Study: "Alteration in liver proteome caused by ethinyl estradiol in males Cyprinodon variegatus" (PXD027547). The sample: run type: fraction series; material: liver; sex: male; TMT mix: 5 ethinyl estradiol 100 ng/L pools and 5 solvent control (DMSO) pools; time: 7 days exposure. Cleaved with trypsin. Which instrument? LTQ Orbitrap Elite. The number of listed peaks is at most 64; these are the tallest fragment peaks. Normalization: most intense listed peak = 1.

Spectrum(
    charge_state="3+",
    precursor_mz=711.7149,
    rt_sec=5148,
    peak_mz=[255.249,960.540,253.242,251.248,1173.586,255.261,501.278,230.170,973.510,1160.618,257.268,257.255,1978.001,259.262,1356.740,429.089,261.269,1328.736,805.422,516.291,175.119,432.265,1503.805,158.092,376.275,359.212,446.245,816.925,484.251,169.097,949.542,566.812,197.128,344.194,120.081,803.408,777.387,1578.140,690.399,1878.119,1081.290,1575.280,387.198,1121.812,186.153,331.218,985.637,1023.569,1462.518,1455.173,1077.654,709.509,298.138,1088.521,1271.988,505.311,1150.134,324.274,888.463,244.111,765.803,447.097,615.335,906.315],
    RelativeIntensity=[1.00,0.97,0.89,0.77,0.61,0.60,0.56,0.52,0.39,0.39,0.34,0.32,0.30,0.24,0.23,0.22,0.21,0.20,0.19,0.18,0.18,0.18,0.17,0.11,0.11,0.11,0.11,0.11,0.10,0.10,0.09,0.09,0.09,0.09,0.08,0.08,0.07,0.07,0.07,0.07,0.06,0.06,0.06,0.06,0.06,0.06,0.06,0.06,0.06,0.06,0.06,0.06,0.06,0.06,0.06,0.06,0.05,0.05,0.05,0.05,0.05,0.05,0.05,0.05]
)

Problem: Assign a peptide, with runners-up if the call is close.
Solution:
  (tmt)-EEK(tmt)N(deam)AEPVFEPATGR | confident

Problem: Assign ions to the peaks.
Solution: 175.119 [y1], 501.278 [y5], 777.387 [y7], 973.510 [y9], 1173.586 [y11], 359.212 [b1], 960.540 [b4], 516.291 [b5++], 1160.618 [b6], 1356.740 [b8], 1503.805 [b9], 816.925 [b10++], 158.092 [y1-NH3], 387.198 [y4-NH3], 484.251 [y5-NH3], 331.218 [a1], 1328.736 [a8], 298.138 [internal AEP], 344.194 [internal PVF], 120.081 [imm. F], 230.170 [whole tag]

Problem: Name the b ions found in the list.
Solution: b1, b4, b5, b6, b8, b9 and b10.

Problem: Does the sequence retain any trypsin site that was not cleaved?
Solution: Cleavage did not occur after K3; the total is 1.

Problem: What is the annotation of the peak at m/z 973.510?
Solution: m/z 973.510 is identified as y9, representing the last 9 residues (PVFEPATGR), charge 1+.